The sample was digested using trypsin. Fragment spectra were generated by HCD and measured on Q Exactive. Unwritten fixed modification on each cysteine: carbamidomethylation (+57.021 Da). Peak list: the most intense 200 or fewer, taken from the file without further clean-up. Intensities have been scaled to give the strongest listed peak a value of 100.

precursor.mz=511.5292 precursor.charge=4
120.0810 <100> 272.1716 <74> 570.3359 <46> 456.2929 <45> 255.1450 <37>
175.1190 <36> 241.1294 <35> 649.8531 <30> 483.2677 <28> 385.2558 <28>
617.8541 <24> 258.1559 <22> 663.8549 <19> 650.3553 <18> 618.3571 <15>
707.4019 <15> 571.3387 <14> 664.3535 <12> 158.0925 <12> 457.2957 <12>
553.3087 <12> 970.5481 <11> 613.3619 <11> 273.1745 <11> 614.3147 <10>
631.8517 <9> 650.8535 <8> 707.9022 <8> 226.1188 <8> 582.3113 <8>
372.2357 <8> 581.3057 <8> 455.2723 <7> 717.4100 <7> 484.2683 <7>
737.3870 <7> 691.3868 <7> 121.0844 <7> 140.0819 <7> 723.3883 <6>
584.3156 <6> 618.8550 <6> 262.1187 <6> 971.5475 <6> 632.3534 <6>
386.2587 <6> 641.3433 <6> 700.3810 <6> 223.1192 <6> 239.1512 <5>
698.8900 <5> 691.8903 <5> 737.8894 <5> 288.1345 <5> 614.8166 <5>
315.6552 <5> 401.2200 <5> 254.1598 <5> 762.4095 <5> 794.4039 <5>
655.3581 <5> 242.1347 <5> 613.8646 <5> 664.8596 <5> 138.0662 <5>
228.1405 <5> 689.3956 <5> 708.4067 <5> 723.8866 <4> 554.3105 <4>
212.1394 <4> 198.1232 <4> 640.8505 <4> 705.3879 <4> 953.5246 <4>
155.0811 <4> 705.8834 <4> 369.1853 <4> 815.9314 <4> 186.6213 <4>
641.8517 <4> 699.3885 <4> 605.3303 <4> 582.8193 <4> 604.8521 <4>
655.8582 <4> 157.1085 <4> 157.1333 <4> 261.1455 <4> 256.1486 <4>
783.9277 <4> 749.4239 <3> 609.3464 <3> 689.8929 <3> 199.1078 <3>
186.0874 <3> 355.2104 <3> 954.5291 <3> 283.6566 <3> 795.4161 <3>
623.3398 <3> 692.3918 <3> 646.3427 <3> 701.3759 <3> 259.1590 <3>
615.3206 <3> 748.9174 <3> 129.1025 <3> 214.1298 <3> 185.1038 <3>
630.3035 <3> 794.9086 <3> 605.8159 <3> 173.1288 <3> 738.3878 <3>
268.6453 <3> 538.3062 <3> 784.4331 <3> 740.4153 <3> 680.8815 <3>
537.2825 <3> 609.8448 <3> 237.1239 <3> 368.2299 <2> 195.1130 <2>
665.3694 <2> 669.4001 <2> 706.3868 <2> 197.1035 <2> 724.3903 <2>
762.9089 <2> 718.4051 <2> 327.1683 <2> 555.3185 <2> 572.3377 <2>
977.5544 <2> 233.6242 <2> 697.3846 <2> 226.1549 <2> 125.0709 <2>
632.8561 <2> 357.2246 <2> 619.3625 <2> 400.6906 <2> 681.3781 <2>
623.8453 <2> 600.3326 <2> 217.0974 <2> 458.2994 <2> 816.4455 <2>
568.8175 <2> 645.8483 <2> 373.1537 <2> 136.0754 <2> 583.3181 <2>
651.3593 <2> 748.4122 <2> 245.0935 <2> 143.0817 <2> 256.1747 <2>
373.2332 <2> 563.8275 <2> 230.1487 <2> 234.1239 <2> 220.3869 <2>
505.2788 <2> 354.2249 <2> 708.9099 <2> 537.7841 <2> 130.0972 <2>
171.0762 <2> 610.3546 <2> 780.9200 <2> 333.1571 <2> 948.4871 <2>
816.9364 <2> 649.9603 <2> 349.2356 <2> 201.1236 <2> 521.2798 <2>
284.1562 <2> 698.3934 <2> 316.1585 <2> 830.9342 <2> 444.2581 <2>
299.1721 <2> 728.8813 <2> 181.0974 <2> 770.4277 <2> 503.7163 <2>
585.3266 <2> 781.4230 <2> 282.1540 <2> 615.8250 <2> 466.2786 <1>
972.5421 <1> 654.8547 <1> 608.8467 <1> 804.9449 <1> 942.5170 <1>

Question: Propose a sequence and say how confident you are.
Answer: TRPQM(ox)STVRPGVFNALPR
Estimated confidence: confident

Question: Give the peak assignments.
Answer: 175.1190 -> y1, 272.1716 -> y2, 385.2558 -> y3, 456.2929 -> y4, 570.3359 -> y5, 717.4100 -> y6, 970.5481 -> y9, 563.8275 -> y10++, 613.3619 -> y11++, 707.4019 -> y13++, 780.9200 -> y14++, 258.1559 -> b2, 355.2104 -> b3, 483.2677 -> b4, 630.3035 -> b5, 315.6552 -> b5++, 537.2825 -> b9++, 614.3147 -> b11++, 663.8549 -> b12++, 737.3870 -> b13++, 794.4039 -> b14++, 157.1085 -> y1-H2O, 158.0925 -> y1-NH3, 254.1598 -> y2-H2O, 255.1450 -> y2-NH3, 368.2299 -> y3-NH3, 553.3087 -> y5-NH3, 700.3810 -> y6-NH3, 953.5246 -> y9-NH3, 604.8521 -> y11-NH3++, 698.8900 -> y13-NH3++, 748.9174 -> y14-CH4SO++, 241.1294 -> b2-NH3, 233.6242 -> b4-NH3++, 400.6906 -> b7-H2O++, 455.2723 -> a4, 155.0811 -> PG internal, 173.1288 -> TV-CO internal, 186.0874 -> NA internal, 198.1232 -> PQ-CO internal, 201.1236 -> TV internal, 226.1188 -> PQ internal, 234.1239 -> FN-CO internal, 256.1747 -> VR internal, 262.1187 -> FN internal, 299.1721 -> NAL internal, 333.1571 -> FNA internal, 357.2246 -> TVR internal, 373.1537 -> PQM(ox) internal, 401.2200 -> PGVF internal, 444.2581 -> STVR internal, 120.0810 -> F immonium, 121.0844 -> F immonium isotope, 242.1347 -> b2-NH3 isotope, 256.1486 -> y2-NH3 isotope, 259.1590 -> b2 isotope, 273.1745 -> y2 isotope, 316.1585 -> b5++ isotope, 386.2587 -> y3 isotope, 457.2957 -> y4 isotope, 458.2994 -> y4 2nd isotope, 484.2683 -> b4 isotope, 537.7841 -> b9++ isotope, 554.3105 -> y5-NH3 isotope, 555.3185 -> y5-NH3 2nd isotope, 571.3387 -> y5 isotope, 572.3377 -> y5 2nd isotope, 613.8646 -> y11++ isotope, 614.8166 -> b11++ isotope, 615.3206 -> b11++ 2nd isotope, 615.8250 -> b11++ 3rd isotope, 664.3535 -> b12++ isotope, 664.8596 -> b12++ 2nd isotope, 699.3885 -> y13-NH3++ isotope, 707.9022 -> y13++ isotope, 708.4067 -> y13++ 2nd isotope, 708.9099 -> y13++ 3rd isotope, 737.8894 -> b13++ isotope, 738.3878 -> b13++ 2nd isotope, 749.4239 -> y14-CH4SO++ isotope, 781.4230 -> y14++ isotope, 794.9086 -> b14++ isotope, 795.4161 -> b14++ 2nd isotope, 954.5291 -> y9-NH3 isotope, 971.5475 -> y9 isotope

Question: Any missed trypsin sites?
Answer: No, none.

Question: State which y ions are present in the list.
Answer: y1, y2, y3, y4, y5, y6, y9, y10, y11, y13 and y14.

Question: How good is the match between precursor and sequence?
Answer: By calculation the m/z is 511.5284, which means an error of +1.6 ppm.